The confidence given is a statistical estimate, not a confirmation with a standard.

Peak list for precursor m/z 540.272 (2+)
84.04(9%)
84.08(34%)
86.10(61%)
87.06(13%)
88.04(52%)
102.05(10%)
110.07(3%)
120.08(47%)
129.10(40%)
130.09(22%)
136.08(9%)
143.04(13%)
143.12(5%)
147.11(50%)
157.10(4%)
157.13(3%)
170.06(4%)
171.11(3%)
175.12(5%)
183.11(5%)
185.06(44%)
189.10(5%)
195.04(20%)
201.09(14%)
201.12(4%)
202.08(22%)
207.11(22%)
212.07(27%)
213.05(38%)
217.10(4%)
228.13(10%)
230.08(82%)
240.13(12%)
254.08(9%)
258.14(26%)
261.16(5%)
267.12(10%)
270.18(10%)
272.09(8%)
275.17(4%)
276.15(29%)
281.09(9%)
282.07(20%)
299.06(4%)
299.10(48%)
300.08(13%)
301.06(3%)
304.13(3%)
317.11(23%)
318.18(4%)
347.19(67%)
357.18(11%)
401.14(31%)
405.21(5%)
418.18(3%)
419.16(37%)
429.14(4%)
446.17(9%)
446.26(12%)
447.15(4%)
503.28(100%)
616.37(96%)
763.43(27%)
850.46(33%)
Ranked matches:
  DNSFLGVAEK (0.99)
Modified residues: none
From protein: Putative beta-lactamase HcpE (hcpE, O25021)
Protein positions: 27-36
Taxon: Helicobacter pylori
Order taken from the database: D1-N2
Assignments:
147.11  y1
276.15  y2
347.19  y3
446.26  y4
503.28  y5
616.37  y6
763.43  y7
850.46  y8
230.08  b2
317.11  b3
129.10  y1-H2O
130.09  y1-NH3
258.14  y2-H2O
212.07  b2-H2O
213.05  b2-NH3
299.10  b3-H2O
300.08  b3-NH3
446.17  b4-H2O
447.15  b4-NH3
88.04  a1
202.08  a2
143.12  internal-LG-CO
157.10  internal-GV
171.11  internal-LG
201.09  internal-AE
228.13  internal-GVA
261.16  internal-FL
270.18  internal-LGV
318.18  internal-FLG
357.18  internal-GVAE
405.21  internal-SFLG
84.04  Imm-E-H2O
84.08  Imm-K-NH3
86.10  Imm-L/I
87.06  Imm-N
102.05  Imm-E
120.08  Imm-F

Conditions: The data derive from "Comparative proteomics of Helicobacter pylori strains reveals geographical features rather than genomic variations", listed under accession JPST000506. Conditions of this sample: organism: Helicobacter pylori. Proteins were proteolysed with trypsin.